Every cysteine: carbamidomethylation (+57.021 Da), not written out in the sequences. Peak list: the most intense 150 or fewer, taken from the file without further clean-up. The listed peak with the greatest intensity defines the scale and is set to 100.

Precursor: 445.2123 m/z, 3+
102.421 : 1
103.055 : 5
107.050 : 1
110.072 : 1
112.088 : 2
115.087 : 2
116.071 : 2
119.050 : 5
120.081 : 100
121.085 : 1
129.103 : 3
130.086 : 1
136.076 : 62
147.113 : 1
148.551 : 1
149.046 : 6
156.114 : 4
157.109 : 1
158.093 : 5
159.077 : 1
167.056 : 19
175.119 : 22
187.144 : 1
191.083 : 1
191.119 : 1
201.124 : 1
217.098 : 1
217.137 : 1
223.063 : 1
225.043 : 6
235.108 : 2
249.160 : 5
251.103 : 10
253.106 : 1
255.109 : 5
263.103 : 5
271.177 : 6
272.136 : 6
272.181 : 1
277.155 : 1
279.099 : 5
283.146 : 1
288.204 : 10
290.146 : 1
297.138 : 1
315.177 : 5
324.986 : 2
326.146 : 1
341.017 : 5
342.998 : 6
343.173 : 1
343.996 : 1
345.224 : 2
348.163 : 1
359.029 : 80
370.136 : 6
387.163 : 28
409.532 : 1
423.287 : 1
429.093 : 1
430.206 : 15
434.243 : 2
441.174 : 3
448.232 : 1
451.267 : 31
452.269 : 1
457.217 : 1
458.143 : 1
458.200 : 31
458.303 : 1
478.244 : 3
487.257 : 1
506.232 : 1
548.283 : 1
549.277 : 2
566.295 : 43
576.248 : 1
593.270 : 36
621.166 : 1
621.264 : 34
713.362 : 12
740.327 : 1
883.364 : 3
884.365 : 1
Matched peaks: y(1) 175.12, y(2) 288.20, y(3) 451.27, y(4) 566.30, y(5) 713.36, b(2) 272.14, b(3) 387.16, b(4) 458.20, b(5) 621.26, b(7) 883.36, y(1)-H2O 157.11, y(1)-NH3 158.09, y(2)-NH3 271.18, y(3)-NH3 434.24, y(4)-H2O 548.28, y(6)-NH3^2 430.21, b(2)-NH3 255.11, b(3)-NH3 370.14, b(4)-NH3 441.17, a(5) 593.27, int(AY) 235.11, int(YL-CO) 249.16, int(DY-CO) 251.10, int(FD) 263.10, int(YL) 277.16, int(DY) 279.10, int(RDA) 343.17, imm R-NH3 112.09, imm F 120.08, imm Y 136.08, imm F isotope 121.09, y(2)-NH3 isotope 272.18, y(3) isotope 452.27, b(7) isotope 884.37
Assignment: DRDAYFDYLR
Match confidence: almost certain
PTMs: none | Monoisotopic mass: 1332.6099 Da | Error: +3.9 ppm | Bond coverage: 8 of 9 | Measured neutral mass: 1332.615 Da | Order not shown by the fragments: D1-R2

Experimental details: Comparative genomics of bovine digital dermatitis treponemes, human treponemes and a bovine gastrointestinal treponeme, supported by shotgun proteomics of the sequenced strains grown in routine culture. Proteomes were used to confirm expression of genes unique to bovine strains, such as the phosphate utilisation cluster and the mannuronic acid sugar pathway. Sample details: organism: Treponema pedis; material: cell pellet. The peptides come from proteins digested with trypsin. MS/MS acquired on Q Exactive.